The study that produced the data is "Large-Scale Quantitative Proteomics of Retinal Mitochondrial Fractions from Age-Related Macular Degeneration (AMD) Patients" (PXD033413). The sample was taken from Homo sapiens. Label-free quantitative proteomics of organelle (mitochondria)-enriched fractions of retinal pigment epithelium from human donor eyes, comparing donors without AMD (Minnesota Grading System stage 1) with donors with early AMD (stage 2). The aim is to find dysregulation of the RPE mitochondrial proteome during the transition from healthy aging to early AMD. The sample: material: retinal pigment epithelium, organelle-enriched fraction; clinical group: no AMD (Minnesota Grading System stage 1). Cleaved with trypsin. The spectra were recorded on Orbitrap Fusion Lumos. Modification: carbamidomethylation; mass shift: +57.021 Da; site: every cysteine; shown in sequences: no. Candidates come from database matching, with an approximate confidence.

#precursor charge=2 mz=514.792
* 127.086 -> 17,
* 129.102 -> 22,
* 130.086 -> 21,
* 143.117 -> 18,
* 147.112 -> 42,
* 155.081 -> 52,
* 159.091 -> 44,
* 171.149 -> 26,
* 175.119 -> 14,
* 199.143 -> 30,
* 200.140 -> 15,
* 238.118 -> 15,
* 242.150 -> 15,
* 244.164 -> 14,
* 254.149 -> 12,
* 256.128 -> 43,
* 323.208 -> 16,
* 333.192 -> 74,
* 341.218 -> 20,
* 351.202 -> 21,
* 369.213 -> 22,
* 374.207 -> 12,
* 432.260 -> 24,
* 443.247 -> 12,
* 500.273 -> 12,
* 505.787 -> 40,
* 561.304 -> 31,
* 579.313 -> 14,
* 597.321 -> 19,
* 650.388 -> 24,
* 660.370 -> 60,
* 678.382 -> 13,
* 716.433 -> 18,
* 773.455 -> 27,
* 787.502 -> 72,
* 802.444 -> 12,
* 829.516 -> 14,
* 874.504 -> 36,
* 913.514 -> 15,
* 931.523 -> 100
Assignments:
147.11: y1 +K
333.19: y2 +W
432.26: y3 +V
561.30: y4 +E
660.37: y5 +V
773.46: y6 +I
874.50: y7 +T
931.52: y8 +G
155.08: b2 +PG
256.13: b3 +T
369.21: b4 +I
597.32: b6 +VE
129.10: y1-H2O
130.09: y1-NH3
913.51: y8-H2O
238.12: b3-H2O
351.20: b4-H2O
579.31: b6-H2O
678.38: b7-H2O
127.09: a2
341.22: a4
505.79: prec-H2O++
443.25: internal TIVE
159.09: imm. W
Candidates, best first:
- PGTIVEVWK	0.99
Calculated mass: 1027.5702 Da
Intensity explained: 71%
Species: Homo sapiens
Peptide ends: one end was not made by the enzyme
Order taken from the database: none